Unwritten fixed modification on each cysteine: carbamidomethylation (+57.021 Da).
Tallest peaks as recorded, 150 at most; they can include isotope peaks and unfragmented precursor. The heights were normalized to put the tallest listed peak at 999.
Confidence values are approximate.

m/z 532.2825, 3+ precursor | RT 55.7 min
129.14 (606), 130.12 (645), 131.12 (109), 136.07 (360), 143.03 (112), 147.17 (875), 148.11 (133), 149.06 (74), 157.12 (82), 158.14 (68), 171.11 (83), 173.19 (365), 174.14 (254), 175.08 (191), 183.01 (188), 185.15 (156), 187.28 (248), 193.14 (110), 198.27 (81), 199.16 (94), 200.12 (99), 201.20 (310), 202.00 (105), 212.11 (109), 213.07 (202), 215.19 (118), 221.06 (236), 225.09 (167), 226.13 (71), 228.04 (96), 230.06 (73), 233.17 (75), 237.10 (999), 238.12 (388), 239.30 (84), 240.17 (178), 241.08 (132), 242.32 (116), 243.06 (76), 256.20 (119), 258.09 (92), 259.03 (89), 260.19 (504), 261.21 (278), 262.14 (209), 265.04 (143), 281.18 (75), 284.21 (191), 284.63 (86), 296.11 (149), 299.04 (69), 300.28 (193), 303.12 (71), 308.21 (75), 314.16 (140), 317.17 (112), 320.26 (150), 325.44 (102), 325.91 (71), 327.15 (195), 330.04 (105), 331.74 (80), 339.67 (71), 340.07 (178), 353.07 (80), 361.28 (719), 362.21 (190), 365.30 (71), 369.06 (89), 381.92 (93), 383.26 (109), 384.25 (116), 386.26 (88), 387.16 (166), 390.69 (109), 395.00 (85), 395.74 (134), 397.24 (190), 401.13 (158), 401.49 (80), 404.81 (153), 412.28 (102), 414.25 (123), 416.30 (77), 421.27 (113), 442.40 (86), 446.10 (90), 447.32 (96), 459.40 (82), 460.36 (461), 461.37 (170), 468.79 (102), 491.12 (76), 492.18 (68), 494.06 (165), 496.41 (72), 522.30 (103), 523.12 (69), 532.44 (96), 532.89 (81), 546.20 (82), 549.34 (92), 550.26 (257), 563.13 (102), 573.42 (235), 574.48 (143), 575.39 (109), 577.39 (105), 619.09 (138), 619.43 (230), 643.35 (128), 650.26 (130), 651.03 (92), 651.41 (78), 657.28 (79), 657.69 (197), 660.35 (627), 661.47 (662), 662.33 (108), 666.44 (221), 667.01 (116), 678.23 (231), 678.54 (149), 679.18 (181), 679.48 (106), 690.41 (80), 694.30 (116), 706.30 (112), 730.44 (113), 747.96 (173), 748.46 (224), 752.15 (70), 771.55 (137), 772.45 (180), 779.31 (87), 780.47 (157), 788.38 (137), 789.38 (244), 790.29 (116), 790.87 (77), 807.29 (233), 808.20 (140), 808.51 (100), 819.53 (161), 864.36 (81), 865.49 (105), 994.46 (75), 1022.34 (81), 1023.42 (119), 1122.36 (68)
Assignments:
ion	m/z
y1 +K	147.17
y2 +L	260.19
y3 +T	361.28
y4 +V	460.36
y5 +L	573.42
b2 +TY	265.04
b3 +R	421.27
b4 +E	550.26
b5 +Q	678.23
b5^2+	339.67
b6 +E	807.29
y1-18	129.14
y1-17	130.12
a2	237.10
y8^2+ or b7-18^2+	459.40
y6 or b5-18	660.35
Imm-Y	136.07
y3 isotope	362.21
y4 isotope	461.37
b6 isotope	808.20
Suggested sequence: TYREQEQSLVTLK
Estimated confidence: very high
Close rivals: none found
Elemental formula: C69H115N19O24
Intensity explained: 31%
Bond coverage: 10 of 12
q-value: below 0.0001
Protein: 60S ribosomal protein L7 (AB1Y20_013660, A0AB34IG56)
Protein's organism: Prymnesium parvum
Observed mass: 1593.826 Da
Order taken from the database: T1-Y2, Q7-S8

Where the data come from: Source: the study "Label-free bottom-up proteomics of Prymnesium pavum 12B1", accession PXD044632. Organism: Prymnesium parvum. Experimental condition: strain: 12B1; material: lyophilized cell pellet; extract: tryptic peptides (urea/SDS lysate). Cleavage enzyme: trypsin. Acquisition details: instrument Orbitrap Fusion, fragmentation HCD. Expect fragment mass errors of up to 0.5 m/z.